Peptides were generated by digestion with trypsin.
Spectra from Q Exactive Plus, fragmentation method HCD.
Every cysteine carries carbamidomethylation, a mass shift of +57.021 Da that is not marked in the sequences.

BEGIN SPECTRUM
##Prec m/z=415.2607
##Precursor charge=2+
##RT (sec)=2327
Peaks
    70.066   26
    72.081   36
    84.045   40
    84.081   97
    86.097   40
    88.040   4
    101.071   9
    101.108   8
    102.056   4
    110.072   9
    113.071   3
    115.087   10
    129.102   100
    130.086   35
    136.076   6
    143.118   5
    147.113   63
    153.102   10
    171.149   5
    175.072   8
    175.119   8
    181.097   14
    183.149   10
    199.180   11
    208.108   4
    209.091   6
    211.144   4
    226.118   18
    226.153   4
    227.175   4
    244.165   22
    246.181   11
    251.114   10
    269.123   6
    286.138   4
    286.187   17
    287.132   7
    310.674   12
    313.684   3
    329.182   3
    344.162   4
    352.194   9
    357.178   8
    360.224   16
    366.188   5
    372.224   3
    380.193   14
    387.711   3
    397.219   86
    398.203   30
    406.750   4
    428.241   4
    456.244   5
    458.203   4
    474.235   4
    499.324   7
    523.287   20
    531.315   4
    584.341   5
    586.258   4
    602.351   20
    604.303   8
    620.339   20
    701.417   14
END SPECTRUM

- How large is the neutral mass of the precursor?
  Subtract 1.00728 from the m/z and multiply the result by 2: 828.507 Da.

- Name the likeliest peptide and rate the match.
  #1 KVADGLVK - 0.99

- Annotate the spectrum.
    72.08 immonium V
  84.08 immonium K-NH3
  86.10 immonium L/I
  88.04 immonium D
  101.11 a1
  129.10 y1-H2O
  130.09 y1-NH3
  147.11 y1
  211.14 b2-NH3
  246.18 y2
  286.14 internal VAD
  357.18 internal ADGL
  406.75 precursor-NH3++
  531.32 y5
  584.34 b6
  602.35 y6
  701.42 y7

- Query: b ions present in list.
  b6.

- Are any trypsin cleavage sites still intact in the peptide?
  The number of missed sites is 1: after K1.

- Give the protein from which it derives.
  Dynactin subunit 3 (Dctn3, Q9Z0Y1), residues 32 to 39.